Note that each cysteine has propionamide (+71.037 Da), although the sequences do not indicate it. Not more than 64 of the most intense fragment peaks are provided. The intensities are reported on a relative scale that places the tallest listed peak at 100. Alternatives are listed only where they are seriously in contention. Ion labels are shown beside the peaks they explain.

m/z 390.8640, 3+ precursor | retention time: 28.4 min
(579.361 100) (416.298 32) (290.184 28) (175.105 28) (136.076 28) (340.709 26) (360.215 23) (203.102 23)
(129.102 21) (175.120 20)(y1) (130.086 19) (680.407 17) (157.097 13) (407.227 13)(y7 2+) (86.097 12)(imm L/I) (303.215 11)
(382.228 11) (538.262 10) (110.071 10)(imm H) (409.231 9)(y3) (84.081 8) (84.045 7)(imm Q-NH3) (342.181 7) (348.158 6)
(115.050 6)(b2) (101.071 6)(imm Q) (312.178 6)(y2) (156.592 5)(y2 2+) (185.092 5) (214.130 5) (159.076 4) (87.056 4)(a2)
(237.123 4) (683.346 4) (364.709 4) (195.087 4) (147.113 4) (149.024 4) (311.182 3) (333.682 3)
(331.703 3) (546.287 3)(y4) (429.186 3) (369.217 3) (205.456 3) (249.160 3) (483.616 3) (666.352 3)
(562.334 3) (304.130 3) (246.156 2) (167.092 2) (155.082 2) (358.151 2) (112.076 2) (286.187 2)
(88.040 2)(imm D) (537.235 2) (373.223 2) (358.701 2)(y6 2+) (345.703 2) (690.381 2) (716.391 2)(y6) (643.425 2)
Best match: GGQDPGLHPHR
Assignment confidence: 90%
Calculated mass: 1169.5690 Da; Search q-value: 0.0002; Source protein: Isoform 4 of Retrotransposon-derived protein PEG10 (PEG10, Q86TG7-4); Taxon: Homo sapiens; Precursor neutral mass: 1169.570 Da; Residues whose order the peaks leave open: Q3-D4, G6-L7

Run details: The sample comes from Homo sapiens. Experimental condition: material: anti-Flag immunoprecipitate from whole-cell lysate; extract: Flag affinity pull-down, SDS-PAGE gel bands. The proteins underwent trypsin digestion. Fragment spectra were generated by HCD and measured on Q Exactive HF.